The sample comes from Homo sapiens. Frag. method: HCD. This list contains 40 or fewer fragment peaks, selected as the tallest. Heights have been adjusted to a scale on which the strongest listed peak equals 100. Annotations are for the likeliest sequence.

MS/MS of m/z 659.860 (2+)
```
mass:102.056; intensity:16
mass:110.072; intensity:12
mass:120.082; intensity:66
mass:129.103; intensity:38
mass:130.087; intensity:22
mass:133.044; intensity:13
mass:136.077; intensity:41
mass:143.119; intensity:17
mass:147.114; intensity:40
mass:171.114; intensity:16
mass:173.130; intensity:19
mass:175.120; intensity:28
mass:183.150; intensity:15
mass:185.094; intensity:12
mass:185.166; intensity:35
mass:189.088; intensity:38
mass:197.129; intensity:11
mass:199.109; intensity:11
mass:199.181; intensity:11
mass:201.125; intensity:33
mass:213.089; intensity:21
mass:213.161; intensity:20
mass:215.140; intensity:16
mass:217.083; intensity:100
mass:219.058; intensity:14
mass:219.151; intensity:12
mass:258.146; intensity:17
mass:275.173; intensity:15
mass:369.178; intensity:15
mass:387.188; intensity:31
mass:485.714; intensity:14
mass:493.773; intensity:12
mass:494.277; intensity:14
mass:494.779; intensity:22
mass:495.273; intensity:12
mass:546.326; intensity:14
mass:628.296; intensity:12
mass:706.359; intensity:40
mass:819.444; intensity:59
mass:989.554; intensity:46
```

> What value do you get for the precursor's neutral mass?
Computed: 1317.705 Da. Method: (m/z − 1.00728) × 2.

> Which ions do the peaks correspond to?
m/z 147.114: y1 +K
m/z 275.173: y2 +Q
m/z 546.326: y5 +SAL
m/z 706.359: y6 +C(+57.02)
m/z 819.444: y7 +L
m/z 989.554: y9 +GI
m/z 217.083: b2 +SE
m/z 387.188: b4 +IG
m/z 129.103: y1-H2O
m/z 130.087: y1-NH3
m/z 258.146: y2-NH3
m/z 369.178: b4-H2O
m/z 189.088: a2
m/z 143.119: int. IG-CO
m/z 171.114: int. IG
m/z 102.056: immonium E
m/z 133.044: immonium C(cam)

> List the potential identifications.
SEIGILC(+57.02)SALQK
Probability: 0.99

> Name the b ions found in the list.
b2 and b4.